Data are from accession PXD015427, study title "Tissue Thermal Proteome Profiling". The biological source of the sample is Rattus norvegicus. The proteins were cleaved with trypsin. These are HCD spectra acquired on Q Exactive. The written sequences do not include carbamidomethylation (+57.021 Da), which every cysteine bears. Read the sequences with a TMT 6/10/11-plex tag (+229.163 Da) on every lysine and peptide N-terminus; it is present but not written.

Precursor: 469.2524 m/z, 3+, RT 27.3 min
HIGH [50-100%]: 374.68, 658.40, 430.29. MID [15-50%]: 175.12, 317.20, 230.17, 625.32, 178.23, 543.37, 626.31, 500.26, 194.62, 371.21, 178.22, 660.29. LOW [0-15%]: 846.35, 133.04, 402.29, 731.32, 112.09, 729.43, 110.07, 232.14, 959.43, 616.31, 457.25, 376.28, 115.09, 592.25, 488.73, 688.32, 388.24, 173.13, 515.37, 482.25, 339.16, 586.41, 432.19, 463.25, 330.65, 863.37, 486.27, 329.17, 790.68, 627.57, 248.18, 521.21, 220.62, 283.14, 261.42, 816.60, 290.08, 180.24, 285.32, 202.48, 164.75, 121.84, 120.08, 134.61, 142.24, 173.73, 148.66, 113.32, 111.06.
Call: SLLDACEGRR [0.99]
Modified residues: only the fixed ones | Formula: C54[13C]4H101N18[15N]O19S | Matched intensity: 74% | Observed mass: 1404.735 Da
Peak identities: imm(R-NH3) = 112.09 | imm(C(cam)) = 133.04 | y1 = 175.12 | y3(2+) = 194.62 | tag ion = 230.17 | internal-CE = 290.08 | b1 = 317.20 | y5-NH3(2+) = 330.65 | y5(2+) = 339.16 | y3-NH3 = 371.21 | y6(2+) = 374.68 | y3 = 388.24 | a2 = 402.29 | b2 = 430.29 | y7(2+) = 432.19 | precursor-H2O(3+) = 463.25 | y8(2+) = 488.73 | y4-NH3 = 500.26 | a3 = 515.37 | b3 = 543.37 | b4 = 658.40 | y5-NH3 = 660.29 | b5 = 729.43 | y6-NH3 = 731.32 | y7-NH3 = 846.35 | y8-NH3 = 959.43